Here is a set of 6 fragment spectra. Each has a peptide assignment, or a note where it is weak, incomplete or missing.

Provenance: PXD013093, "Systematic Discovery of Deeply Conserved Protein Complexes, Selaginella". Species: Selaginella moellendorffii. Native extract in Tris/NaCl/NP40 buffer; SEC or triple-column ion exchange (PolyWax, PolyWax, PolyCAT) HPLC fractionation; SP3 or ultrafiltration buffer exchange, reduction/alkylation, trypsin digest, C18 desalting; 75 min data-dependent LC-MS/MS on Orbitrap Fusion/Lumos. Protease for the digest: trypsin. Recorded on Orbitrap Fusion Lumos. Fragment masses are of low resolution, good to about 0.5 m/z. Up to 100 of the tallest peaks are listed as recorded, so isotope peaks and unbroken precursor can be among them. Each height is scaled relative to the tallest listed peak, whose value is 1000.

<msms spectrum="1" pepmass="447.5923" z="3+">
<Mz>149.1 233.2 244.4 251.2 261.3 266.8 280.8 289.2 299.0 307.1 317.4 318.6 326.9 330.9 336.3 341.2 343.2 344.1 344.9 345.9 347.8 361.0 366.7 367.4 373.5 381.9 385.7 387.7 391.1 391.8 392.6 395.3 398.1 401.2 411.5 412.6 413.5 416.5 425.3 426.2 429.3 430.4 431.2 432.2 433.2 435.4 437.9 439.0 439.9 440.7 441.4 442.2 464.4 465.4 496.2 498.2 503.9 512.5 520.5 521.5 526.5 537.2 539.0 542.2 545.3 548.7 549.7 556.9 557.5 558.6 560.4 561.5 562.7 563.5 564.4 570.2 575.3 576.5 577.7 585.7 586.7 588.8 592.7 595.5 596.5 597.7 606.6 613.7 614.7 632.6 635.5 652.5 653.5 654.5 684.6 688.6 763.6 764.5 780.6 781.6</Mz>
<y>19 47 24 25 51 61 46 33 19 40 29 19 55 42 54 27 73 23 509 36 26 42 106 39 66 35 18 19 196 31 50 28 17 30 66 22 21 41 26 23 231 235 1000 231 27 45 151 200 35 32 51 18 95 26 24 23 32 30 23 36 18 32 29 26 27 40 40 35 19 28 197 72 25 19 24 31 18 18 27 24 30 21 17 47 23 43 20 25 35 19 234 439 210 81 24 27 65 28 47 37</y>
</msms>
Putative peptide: IHPVLQGMFGLK selected as M+1
Certainty: 99%
Matched intensity: 36%; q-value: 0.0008; Stretches of unproven order: I1-H2, P3-L5, G7-M8, G10-K12
Annotated peaks: y(3) 317.4 | y(4) 464.4 | y(6) 652.5 | y(7)++ 391.1 | b(2) 251.2 | b(5) 560.4 | b(6) 688.6 | b(6)++ 344.9 | b(8)++ 439.0 | y(6)-NH3 635.5 | b(4)-H2O 429.3 | y(4) isotope 465.4 | b(5) isotope 561.5 | y(6) isotope 653.5

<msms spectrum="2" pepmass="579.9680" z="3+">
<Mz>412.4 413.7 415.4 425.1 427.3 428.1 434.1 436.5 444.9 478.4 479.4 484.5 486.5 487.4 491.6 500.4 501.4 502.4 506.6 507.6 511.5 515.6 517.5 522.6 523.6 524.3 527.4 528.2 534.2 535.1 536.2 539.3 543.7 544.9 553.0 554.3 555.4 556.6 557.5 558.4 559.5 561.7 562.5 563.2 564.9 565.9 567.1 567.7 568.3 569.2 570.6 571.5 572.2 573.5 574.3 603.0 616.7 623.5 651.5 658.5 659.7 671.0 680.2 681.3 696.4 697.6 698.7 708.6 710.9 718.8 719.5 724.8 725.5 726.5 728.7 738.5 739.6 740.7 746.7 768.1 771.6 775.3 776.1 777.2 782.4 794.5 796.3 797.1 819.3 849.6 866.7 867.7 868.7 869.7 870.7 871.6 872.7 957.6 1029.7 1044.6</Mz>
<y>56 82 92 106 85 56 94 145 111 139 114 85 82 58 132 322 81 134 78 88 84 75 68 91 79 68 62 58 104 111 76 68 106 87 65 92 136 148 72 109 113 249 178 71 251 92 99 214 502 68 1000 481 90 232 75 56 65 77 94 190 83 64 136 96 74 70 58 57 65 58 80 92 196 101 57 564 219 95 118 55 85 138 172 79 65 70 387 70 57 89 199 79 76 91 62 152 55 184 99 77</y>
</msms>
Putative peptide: KHLVETYQSEEFVK selected as M+1
Certainty: 99%
Matched intensity: 22%; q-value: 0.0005; Stretches of unproven order: K1-L3, E5-T6, E10-F12
Annotated peaks: y(5) 651.5 | y(6) 738.5 | y(7) 866.7 | y(7)++ 434.1 | y(8) 1029.7 | y(11)++ 680.2 | b(4) 478.4 | b(6) 708.6 | b(7) 871.6 | b(7)++ 436.5 | b(8)++ 500.4 | b(12)++ 746.7 | b(13)++ 796.3 | y(6) isotope 739.6 | y(7) isotope 867.7 | b(7) isotope 872.7

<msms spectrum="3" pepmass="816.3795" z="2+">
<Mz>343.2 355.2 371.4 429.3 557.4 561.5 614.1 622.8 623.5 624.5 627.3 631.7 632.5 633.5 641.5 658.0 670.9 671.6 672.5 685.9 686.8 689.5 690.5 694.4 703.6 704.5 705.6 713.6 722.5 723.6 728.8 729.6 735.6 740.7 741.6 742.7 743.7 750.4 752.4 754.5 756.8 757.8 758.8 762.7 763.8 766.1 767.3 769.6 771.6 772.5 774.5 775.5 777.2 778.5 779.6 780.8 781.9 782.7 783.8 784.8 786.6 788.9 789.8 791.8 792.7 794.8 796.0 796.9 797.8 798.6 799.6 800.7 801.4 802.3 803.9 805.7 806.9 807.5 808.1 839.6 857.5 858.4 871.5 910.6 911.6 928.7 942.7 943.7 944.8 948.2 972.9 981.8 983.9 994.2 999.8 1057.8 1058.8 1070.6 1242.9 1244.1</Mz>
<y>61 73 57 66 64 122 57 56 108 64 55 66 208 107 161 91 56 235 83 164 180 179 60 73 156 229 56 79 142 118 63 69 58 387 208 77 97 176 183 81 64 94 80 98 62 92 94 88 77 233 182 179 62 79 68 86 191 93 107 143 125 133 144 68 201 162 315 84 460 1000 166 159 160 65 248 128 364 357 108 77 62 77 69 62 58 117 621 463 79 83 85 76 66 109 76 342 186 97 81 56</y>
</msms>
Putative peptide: EMGAGQDPAAAAQQASK selected as M+1
Certainty: 99%
Matched intensity: 27%; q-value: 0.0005; Stretches of unproven order: E1-A4, G5-Q6, Q13-K17
Annotated peaks: y(5) 561.5 | y(6) 632.5 | y(7) 703.6 | y(8) 774.5 | y(10) 942.7 | y(11) 1057.8 | y(13) 1242.9 | b(7) 689.5 | b(8) 786.6 | b(9) 857.5 | b(10) 928.7 | b(12) 1070.6 | b(4)-H2O 371.4 | b(6)-NH3 557.4 | b(9)-H2O 839.6 | b(10)-H2O 910.6 | p-H2O++ 806.9 | y(6) isotope 633.5 | b(7) isotope 690.5 | y(10) isotope 943.7 | y(11) isotope 1058.8 | y(13) isotope 1244.1

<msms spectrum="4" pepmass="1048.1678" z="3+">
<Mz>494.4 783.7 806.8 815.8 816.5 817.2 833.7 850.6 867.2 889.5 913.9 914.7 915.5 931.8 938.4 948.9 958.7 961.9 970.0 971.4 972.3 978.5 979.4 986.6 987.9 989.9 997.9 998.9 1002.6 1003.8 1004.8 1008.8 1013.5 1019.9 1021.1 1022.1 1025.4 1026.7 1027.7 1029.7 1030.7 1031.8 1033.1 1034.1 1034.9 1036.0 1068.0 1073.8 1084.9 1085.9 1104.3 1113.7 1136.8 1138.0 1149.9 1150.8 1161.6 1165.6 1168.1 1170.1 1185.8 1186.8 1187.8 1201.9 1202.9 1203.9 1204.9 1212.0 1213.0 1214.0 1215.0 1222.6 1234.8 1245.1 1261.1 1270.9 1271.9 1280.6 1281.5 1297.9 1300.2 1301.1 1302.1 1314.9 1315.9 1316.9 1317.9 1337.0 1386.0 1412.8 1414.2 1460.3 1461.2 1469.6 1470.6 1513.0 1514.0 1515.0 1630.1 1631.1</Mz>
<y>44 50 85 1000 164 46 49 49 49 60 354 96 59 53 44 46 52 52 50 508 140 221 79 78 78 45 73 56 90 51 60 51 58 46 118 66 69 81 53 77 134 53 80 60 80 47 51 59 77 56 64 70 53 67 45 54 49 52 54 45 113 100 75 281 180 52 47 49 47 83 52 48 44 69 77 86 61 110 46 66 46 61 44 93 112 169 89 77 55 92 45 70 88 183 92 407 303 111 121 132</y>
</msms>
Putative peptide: LWAVIADEMGLDPVPFDGESFN[Deamidated]LESLM[Oxidation]K selected as M+2
Certainty: 90%
Matched intensity: 19%; Stretches of unproven order: L1-L11, P13-V14, P15-E24, S25-K28
Annotated peaks: y(4) 494.4 | y(14)++ 815.8 | y(16)++ 913.9 | y(17)++ 971.4

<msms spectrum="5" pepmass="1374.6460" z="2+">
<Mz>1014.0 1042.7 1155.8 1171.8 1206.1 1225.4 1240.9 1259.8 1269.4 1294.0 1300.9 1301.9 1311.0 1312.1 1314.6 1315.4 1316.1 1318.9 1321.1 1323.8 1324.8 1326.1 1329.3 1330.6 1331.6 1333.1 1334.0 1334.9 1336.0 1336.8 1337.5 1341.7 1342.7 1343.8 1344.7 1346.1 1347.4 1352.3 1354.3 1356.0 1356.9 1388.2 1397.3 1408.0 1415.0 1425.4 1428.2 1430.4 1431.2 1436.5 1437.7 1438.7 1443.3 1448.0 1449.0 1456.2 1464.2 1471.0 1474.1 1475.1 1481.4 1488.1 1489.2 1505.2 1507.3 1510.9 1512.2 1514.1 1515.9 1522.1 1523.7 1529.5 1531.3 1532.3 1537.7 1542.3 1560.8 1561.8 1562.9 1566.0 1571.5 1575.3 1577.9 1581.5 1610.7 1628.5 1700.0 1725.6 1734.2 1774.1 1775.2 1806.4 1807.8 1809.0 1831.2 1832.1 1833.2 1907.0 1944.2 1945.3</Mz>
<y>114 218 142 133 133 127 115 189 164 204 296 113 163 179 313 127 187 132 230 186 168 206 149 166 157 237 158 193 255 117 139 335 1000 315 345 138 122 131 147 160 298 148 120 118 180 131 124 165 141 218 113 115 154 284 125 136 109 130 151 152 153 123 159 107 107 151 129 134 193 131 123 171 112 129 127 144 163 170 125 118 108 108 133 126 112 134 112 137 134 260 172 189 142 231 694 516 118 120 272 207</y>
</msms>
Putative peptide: FPGM[Oxidation]GAQVLGPNDEYLFQFQDTTR selected as M+1
Certainty: 45%
Annotated peaks: y(8) 1042.7 | y(9) 1155.8 | y(10) 1318.9 | y(11) 1448.0 | y(14) 1774.1 | y(15) 1831.2 | y(16) 1944.2 | y(11) isotope 1449.0 | y(14) isotope 1775.2 | y(15) isotope 1832.1 | y(16) isotope 1945.3

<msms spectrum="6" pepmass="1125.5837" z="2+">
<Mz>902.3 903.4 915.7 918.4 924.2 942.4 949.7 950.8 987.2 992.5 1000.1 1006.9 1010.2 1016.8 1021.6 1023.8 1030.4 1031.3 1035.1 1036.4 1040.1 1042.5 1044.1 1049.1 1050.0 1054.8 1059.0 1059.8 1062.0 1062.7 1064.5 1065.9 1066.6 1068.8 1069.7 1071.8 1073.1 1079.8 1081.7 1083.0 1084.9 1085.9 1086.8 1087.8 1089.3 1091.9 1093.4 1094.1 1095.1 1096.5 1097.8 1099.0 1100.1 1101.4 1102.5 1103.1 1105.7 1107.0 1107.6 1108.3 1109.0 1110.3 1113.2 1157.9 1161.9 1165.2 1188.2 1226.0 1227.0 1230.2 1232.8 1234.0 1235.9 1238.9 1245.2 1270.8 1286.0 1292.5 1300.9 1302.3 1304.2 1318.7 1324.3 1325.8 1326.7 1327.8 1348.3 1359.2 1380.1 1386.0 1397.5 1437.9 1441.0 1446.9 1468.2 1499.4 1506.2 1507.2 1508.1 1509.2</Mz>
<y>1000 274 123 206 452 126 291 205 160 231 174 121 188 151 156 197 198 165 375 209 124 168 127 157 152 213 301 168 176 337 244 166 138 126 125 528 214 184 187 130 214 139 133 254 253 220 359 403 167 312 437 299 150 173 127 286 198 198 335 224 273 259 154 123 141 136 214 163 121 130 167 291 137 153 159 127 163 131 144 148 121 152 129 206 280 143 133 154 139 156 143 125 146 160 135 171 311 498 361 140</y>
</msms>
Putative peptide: unassigned